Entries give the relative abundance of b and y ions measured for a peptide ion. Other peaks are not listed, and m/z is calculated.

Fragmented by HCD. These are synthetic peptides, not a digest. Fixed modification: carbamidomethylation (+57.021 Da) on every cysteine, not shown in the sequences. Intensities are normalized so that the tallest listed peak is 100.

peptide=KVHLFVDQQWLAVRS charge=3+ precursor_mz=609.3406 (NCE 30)
BEGIN PEAKS
106.0499 <3> = y_1+,
228.1707 <3> = b_2+,
262.1510 <9> = y_2+,
273.1739 <3> = y_5++,
313.1947 <3> = b_5++,
361.2194 <16> = y_3+,
362.7289 <4> = b_6++,
365.2296 <10> = b_3+,
366.2136 <6> = y_6++,
420.2423 <15> = b_7++,
430.2429 <1> = y_7++,
432.2565 <79> = y_4+,
478.3136 <12> = b_4+,
484.2716 <21> = b_8++,
545.3406 <100> = y_5+,
548.3009 <21> = b_9++,
625.3820 <11> = b_5+,
641.3406 <12> = b_10++,
697.8826 <3> = b_11++,
724.4504 <11> = b_6+,
731.4199 <72> = y_6+,
839.4774 <14> = b_7+,
859.4785 <18> = y_7+,
967.5359 <12> = b_8+,
987.5370 <2> = y_8+,
1095.5946 <15> = b_9+,
1102.5640 <3> = y_9+
END PEAKS

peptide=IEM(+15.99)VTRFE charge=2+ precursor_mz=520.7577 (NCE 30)
BEGIN PEAKS
148.0604 <5> = y_1+,
243.1339 <66> = b_2+,
295.1288 <8> = y_2+,
390.1693 <21> = b_3+,
399.6944 <21> = y_6++,
451.2299 <19> = y_3+,
464.2157 <14> = y_7++,
552.2776 <72> = y_4+,
651.3461 <89> = y_5+,
746.3865 <27> = b_6+,
798.3815 <100> = y_6+,
927.4241 <42> = y_7+
END PEAKS

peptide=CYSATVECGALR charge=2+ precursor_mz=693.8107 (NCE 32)
BEGIN PEAKS
175.1190 <9> = y_1+,
288.2030 <2> = y_2+,
324.1013 <24> = b_2+,
359.2401 <2> = y_3+,
411.1333 <18> = b_3+,
416.2616 <7> = y_4+,
482.1704 <2> = b_4+,
576.2922 <18> = y_5+,
705.3348 <35> = y_6+,
804.4033 <31> = y_7+,
905.4509 <53> = y_8+,
976.4880 <38> = y_9+,
1063.5200 <100> = y_10+,
1226.5834 <6> = y_11+
END PEAKS